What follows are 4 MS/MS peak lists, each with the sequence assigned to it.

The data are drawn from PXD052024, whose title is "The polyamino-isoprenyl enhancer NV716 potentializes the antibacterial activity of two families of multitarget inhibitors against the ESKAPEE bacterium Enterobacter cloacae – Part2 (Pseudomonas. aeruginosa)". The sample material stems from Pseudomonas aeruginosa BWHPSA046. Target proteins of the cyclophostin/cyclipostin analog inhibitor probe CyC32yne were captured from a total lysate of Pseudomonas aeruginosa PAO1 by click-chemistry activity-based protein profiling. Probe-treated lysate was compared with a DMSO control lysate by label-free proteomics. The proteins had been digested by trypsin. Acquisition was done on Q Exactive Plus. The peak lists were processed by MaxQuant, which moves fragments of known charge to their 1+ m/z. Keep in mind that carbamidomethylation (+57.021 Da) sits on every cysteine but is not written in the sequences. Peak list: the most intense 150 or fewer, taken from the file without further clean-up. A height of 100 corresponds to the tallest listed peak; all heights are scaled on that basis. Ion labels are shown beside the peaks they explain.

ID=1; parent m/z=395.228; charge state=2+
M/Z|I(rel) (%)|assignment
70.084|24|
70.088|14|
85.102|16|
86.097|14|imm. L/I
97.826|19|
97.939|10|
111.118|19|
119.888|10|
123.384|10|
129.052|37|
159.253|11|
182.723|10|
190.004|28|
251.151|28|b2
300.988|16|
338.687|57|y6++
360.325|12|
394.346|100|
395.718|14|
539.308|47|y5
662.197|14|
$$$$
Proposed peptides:
1) LHGIGHR (prob. 85%)

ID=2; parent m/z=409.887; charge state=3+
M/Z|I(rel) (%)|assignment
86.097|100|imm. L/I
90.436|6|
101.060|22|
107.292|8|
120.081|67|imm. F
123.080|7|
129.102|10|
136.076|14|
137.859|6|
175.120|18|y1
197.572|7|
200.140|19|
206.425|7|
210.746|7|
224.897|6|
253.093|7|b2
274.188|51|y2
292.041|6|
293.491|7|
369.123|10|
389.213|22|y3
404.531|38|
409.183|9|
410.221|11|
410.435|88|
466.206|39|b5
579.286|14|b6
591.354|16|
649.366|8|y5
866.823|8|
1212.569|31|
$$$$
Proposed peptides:
1) DHGGVIFLDVR (prob. 99%)

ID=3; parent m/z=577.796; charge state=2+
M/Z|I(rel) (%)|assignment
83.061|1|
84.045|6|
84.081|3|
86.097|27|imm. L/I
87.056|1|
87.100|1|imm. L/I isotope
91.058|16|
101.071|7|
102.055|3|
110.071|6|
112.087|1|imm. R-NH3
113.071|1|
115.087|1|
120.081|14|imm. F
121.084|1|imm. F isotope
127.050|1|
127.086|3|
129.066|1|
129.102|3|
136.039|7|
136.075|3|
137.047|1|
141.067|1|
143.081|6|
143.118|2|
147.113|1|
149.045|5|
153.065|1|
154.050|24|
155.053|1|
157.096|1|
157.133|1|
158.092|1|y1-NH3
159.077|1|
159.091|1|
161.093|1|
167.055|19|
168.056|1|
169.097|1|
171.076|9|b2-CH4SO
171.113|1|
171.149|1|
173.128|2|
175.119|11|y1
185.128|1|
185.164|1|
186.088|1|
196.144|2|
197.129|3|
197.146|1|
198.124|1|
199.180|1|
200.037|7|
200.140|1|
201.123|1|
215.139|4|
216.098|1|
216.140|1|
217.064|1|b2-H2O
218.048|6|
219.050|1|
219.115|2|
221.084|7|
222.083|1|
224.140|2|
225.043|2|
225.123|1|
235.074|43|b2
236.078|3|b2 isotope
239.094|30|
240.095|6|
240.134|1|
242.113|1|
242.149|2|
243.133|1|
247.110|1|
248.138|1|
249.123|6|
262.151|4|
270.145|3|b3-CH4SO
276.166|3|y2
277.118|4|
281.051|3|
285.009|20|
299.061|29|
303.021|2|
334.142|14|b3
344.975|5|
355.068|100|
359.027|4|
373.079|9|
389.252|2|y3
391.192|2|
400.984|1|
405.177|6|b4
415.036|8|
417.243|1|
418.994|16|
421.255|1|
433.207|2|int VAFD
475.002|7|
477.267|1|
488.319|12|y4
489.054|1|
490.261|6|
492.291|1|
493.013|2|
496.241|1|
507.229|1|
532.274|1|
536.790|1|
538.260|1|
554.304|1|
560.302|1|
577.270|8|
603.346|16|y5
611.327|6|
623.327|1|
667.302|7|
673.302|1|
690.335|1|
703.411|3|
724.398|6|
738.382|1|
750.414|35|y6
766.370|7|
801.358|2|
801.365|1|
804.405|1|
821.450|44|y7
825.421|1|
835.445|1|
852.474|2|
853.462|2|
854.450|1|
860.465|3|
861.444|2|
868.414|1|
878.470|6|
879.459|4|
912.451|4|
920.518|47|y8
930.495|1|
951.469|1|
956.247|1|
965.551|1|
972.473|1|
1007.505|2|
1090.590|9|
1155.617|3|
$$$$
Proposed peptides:
1) SM[+15.9949]VAFDVITR (prob. 99%)

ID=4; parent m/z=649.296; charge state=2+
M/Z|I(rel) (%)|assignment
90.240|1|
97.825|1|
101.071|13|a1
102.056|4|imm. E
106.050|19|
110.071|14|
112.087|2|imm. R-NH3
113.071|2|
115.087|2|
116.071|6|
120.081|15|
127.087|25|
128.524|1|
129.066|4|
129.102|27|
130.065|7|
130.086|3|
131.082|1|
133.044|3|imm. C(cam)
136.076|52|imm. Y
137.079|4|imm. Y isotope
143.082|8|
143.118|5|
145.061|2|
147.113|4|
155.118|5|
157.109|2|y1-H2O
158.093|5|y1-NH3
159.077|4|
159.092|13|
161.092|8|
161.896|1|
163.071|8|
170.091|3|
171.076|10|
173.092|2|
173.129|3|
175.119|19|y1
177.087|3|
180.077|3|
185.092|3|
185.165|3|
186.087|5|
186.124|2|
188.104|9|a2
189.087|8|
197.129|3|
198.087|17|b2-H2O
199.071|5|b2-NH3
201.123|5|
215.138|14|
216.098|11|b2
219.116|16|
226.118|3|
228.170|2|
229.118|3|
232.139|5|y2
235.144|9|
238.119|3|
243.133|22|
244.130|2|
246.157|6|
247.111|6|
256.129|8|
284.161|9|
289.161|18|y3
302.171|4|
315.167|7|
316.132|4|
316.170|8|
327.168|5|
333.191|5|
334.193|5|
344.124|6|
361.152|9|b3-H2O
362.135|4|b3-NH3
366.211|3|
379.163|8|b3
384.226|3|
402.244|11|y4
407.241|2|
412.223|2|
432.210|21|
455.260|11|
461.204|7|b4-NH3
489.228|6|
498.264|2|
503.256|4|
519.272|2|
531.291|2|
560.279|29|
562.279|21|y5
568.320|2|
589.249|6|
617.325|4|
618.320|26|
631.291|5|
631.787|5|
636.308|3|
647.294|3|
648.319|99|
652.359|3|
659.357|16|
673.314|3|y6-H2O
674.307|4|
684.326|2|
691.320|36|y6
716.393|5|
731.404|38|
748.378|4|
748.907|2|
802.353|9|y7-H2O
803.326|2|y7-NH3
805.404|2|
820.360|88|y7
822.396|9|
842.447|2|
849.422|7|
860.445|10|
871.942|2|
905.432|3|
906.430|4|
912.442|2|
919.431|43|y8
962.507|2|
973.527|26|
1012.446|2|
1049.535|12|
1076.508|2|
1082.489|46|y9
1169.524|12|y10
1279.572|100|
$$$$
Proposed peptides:
1) QSYVEECLGGR (prob. 99%)